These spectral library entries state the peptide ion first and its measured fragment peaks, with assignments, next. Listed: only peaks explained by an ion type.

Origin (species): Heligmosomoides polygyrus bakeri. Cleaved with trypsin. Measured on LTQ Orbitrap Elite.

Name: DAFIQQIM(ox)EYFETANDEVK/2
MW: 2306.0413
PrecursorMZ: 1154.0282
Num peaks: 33
120.080 37 immonium F
147.111 5 y1
187.071 11 b2
242.150 10 IQ internal
246.182 7 y2
257.124 12 QQ internal
334.139 100 b3
370.209 14 IQQ internal
375.223 5 y3
419.229 6 a4
447.224 29 b4
490.252 6 y4
575.284 11 b5
604.295 12 y5
675.333 15 y6
686.318 5 b6-NH3
703.341 19 b6
776.380 21 y7
816.426 12 b7
905.422 17 y8
921.915 14 y15-H2O++
930.921 4 y15++
1052.490 23 y9
1215.553 16 y10
1344.595 14 y11
1427.635 11 y12-CH4SO
1491.631 27 y12
1540.717 6 y13-CH4SO
1604.716 15 y13
1715.753 5 y14-NH3
1732.774 10 y14
1843.808 4 y15-NH3
1860.830 7 y15
Assignment confidence: 99%

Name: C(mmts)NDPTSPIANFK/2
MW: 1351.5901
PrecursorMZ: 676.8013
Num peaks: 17
122.009 16 a1
147.112 7 y1
230.077 8 ND internal
236.054 9 a2
247.021 17 b2-NH3
264.047 36 b2
294.181 10 y2
362.049 25 b3-NH3
379.075 44 b3
408.226 13 y3
487.770 53 y9++
689.399 74 y6
776.431 44 y7
877.479 33 y8
956.518 7 y9-H2O
974.531 100 y9
1089.559 26 y10
Assignment confidence: 99%

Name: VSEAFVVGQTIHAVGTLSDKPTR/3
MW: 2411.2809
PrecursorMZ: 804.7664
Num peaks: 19
187.107 14 b2
298.138 21 b3-H2O
387.186 20 b4
435.187 11 SEAF internal
506.262 9 a5
516.249 11 b5-H2O
534.256 18 b5
633.324 11 b6
641.350 10 y12++
748.417 8 y14++
812.444 8 y15++
890.489 100 y17++
974.527 10 y9
1013.557 59 y19++
1049.075 31 y20++
1113.597 16 y21++
1144.634 7 y11
1157.113 18 y22++
1281.688 8 y12
Assignment confidence: 99%